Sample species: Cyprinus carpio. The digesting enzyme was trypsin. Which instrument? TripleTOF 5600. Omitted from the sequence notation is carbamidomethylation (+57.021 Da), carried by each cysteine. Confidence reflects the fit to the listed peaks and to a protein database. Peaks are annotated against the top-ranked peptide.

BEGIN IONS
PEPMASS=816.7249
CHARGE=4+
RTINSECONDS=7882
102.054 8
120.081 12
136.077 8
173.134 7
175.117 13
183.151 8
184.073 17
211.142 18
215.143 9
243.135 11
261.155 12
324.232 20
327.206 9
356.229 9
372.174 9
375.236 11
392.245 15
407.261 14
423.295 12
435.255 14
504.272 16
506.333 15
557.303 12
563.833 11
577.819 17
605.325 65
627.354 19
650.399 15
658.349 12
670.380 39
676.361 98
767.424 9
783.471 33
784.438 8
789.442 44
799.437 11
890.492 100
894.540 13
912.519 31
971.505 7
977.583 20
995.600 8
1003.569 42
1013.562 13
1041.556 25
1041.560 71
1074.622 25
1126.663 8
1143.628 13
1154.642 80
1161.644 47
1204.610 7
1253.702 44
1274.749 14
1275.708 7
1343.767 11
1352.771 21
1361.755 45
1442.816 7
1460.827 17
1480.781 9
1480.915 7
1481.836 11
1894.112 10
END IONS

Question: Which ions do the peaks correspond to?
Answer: 102.054 = E immonium, 175.117 = y1, 211.142 = internal-PL, 243.135 = internal-LE, 356.229 = b4, 372.174 = internal-LEE, 375.236 = y3, 392.245 = b8^2, 423.295 = internal-PLLV, 504.272 = y4, 557.303 = b6, 577.819 = b11^2, 605.325 = y5, 627.354 = b12^2, 658.349 = y6-H2O, 670.380 = b7, 676.361 = y6, 783.471 = b8, 789.442 = y7, 890.492 = y8, 912.519 = b9, 995.600 = b19^2, 1003.569 = y9, 1013.562 = a10, 1041.556 = b10, 1074.622 = y10, 1143.628 = y11-H2O, 1154.642 = b11, 1161.644 = y11, 1253.702 = b12, 1274.749 = y12, 1343.767 = y13-H2O, 1352.771 = b13, 1361.755 = y13, 1442.816 = y14-H2O, 1460.827 = y14, 1894.112 = y18-H2O

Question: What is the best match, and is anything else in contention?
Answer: {"KGGISNILEELVVQPLLVSISALTLATETVR": "confident"}